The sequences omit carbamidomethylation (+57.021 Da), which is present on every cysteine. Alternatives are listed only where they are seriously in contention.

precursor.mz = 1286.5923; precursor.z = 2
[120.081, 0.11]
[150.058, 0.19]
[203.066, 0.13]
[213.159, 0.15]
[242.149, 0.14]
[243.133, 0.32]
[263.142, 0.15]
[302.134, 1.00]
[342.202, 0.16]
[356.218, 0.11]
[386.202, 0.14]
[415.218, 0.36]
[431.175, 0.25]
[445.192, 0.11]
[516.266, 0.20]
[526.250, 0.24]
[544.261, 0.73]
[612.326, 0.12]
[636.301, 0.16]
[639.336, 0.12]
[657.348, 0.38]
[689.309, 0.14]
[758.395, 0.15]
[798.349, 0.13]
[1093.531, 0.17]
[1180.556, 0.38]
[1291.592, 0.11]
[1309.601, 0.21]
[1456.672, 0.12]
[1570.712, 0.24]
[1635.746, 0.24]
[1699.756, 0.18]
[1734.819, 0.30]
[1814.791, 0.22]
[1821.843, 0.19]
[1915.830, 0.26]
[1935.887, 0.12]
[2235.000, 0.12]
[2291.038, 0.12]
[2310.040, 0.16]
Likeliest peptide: SDVLELTDENFESRVSDTGSAGLM (very high, 99%)
Formula: C106H170N28O44S
Precursor mass error: +2.1 ppm
Cleavages seen: 18 of 23
Neutral mass: 2571.170 Da
Assigned peaks:
- 302.134: b3
- 544.261: b5
- 657.348: b6
- 1180.556: y12
- 415.218: b4
- 243.133: internal LE
- 1734.819: b15
- 1915.830: y18
- 1635.746: b14
- 526.250: b5-H2O
- 1570.712: y15
- 1814.791: y17
- 1309.601: y13
- 516.266: a5
- 1821.843: b16
- 150.058: y1
- 1699.756: y16
- 1093.531: y11
- 342.202: internal VLE
- 636.301: y7
- 2310.040: b22
- 263.142: y2
- 758.395: b7
- 213.159: internal VL
- 242.149: internal AGL
- 203.066: b2
- 639.336: b6-H2O
- 1456.672: y14
- 2235.000: b21-H2O
- 356.218: internal LEL
- 1291.592: y13-H2O
- 120.081: imm F

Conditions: organism=Mus musculus. Protease digestion: not performed. Data acquired on Q Exactive.